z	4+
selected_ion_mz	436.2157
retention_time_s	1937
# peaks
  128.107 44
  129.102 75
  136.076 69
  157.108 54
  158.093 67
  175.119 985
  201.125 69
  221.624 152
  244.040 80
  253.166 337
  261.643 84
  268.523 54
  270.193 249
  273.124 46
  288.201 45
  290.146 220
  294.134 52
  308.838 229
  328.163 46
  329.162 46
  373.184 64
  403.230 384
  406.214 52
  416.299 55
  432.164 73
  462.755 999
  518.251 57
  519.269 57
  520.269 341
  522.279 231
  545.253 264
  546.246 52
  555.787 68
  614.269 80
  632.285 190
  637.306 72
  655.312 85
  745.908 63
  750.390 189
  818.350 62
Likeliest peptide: LRC(cam)DSADLRHDIDR (0.99)
Modified residues: carbamidomethylation on C3 | Formula: C69H116N26O25S | Order not fixed by the main ion series: L1-R2, C3-D4
Ion assignments:
462.755: y(7)^2+
175.119: y(1)
403.230: y(3)
520.269: y(8)^2+
253.166: b(2)-NH3
545.253: b(4)
270.193: b(2)
522.279: internal DLRH
308.838: y(7)^3+
290.146: y(2)
632.285: b(5)
655.312: y(5)
614.269: b(5)-H2O
432.164: internal RC(cam)D
637.306: y(5)-H2O
555.787: y(9)^2+
158.093: y(1)-NH3
818.350: b(7)
518.251: y(4)
157.108: y(1)-H2O
406.214: y(6)^2+
273.124: b(4)^2+
328.163: y(5)^2+

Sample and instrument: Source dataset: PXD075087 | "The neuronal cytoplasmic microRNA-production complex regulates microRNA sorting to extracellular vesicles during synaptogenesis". organism=Rattus norvegicus. Sample details: material: primary embryonic neurons; time: 7 days in vitro; treatment: TRBP antibody immunoprecipitation. The proteins were cleaved with trypsin. Analysis was carried out on Q Exactive Plus.